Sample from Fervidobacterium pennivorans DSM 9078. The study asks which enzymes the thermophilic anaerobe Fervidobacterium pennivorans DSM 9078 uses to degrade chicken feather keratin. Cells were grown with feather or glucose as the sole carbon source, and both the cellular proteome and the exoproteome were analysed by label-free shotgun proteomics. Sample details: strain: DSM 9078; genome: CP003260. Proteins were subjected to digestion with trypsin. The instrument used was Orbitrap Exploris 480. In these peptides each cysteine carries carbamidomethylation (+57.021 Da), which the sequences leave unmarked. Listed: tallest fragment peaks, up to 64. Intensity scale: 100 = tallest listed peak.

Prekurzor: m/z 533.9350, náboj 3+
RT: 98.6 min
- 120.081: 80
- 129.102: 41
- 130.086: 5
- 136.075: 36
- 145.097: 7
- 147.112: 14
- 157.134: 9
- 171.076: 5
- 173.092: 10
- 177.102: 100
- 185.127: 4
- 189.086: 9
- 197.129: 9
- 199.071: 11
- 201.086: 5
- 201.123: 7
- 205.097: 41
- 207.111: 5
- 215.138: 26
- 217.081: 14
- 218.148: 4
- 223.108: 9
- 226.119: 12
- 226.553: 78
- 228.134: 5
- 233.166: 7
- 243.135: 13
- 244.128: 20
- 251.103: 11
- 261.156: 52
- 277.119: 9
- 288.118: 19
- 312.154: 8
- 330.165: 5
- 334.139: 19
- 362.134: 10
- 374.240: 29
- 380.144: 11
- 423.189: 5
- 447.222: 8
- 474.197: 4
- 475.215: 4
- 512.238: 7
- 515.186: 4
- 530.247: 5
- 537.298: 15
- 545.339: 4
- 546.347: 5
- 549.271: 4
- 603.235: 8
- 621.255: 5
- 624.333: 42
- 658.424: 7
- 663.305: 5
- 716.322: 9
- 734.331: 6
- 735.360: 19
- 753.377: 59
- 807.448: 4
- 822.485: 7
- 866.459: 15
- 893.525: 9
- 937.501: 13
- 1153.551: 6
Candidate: GFELSEAIESYLNK [very strong, 99%]
PTMs: none
Molecular formula: C72H110N16O25
Theoretical neutral mass: 1598.7828 Da
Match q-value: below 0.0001
Species: Fervidobacterium pennivorans
Annotation: a2 at 177.102, imm F at 120.081, y6 at 753.377, y2 at 261.156, y5 at 624.333, b2 at 205.097, y1-H2O at 129.102, imm Y at 136.075, y3 at 374.240, internal EL-CO at 215.138, y2-NH3 at 244.128, y6-H2O at 735.360, b3 at 334.139, internal SEA at 288.118, y4 at 537.298, y7 at 866.459, internal SE at 217.081, y1 at 147.112, internal EL at 243.135, y8 at 937.501, internal SE-H2O at 199.071, internal SY at 251.103, internal ESY at 380.144, internal ESY-H2O at 362.134, internal EA-CO at 173.092, internal SY-CO at 223.108, b7-H2O at 716.322, internal FE at 277.119, internal AI-CO at 157.134, internal SE-CO at 189.086, b4 at 447.222, internal ELS-H2O at 312.154, internal LS at 201.123, b7 at 734.331, y1-NH3 at 130.086, b6 at 663.305, internal ELS at 330.165, internal LN at 228.134, internal EA at 201.086, internal AI at 185.127